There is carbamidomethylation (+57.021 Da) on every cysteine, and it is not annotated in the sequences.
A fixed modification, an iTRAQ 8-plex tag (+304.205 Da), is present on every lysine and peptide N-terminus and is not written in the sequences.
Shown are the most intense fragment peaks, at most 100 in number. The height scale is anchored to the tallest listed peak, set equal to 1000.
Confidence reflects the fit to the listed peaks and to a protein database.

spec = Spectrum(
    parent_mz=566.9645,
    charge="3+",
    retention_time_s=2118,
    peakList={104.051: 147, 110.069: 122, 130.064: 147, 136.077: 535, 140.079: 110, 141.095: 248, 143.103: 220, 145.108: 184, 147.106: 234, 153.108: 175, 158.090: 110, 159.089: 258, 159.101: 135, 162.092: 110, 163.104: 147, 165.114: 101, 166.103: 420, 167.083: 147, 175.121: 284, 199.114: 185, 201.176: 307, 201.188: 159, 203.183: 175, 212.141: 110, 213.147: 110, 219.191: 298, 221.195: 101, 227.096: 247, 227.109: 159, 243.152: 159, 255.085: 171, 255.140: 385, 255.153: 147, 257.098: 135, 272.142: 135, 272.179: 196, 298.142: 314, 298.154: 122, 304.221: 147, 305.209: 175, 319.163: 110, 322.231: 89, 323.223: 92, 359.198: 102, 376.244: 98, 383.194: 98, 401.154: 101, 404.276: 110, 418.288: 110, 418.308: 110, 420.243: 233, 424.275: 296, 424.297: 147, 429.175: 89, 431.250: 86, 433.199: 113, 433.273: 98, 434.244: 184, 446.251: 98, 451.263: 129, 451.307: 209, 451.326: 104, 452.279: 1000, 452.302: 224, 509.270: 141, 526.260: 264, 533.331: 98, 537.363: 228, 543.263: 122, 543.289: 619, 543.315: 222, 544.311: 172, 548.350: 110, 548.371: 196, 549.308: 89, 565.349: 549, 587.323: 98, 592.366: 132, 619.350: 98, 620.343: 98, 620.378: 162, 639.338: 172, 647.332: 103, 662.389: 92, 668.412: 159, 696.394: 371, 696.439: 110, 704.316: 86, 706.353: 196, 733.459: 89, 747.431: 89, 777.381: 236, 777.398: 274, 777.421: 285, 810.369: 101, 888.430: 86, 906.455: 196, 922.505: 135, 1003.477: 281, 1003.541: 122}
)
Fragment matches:
m/z 175.121: y1 +R
m/z 359.198: y3 +SP
m/z 543.289: y5 +PS
m/z 706.353: y6 +Y
m/z 777.381: y7 +A
m/z 1003.477: y9 +PE
m/z 452.279: b1 +F
m/z 696.394: b3 +LM
m/z 922.505: b5 +PE
m/z 158.090: y1-NH3
m/z 255.140: y2-NH3
m/z 526.260: y5-NH3
m/z 888.430: y8-H2O
m/z 537.363: a2
m/z 668.412: a3
m/z 429.175: internal-MPEA
m/z 104.051: imm. M
m/z 136.077: imm. Y
m/z 305.209: whole tag
Putative IDs:
  FLMPEAYPSSPR	99%
Modified residues: only the fixed ones
Theoretical neutral mass: 1697.8754 Da
Matched intensity: 29%
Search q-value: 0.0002
Protein: Signal induced proliferation associated 1 like 1 (SIPA1L1, A0ABI7ZAX3)
Position in protein: 153-164
Organism: Felis catus
Observed mass: 1697.872 Da

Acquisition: Organism(s): Felis catus. The sample: time: 7 days post-infection. Enzymatic digestion was performed using trypsin. Mass spectrometer: TripleTOF 5600.